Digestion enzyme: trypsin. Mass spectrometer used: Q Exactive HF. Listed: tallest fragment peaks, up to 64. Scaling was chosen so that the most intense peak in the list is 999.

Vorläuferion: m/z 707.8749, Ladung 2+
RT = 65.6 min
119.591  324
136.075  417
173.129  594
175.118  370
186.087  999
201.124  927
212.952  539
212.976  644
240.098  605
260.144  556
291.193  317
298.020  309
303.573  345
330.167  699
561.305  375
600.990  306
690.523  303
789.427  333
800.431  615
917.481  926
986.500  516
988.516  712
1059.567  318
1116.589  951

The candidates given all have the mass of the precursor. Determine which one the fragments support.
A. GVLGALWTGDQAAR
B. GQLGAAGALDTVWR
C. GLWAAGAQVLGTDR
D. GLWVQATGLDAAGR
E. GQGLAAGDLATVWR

GQLGAAGALDTVWR, option B. Matched b and y ions: 1 for A, 8 for B, 2 for C, 1 for D and 6 for E.

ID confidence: confident
Fragment ions: 175.118 y1+, 186.087 b2+, 330.167 int(LDT), 561.305 y4+, 789.427 y6+, 917.481 y8+, 988.516 y9+, 1059.567 y10+, 1116.589 y11+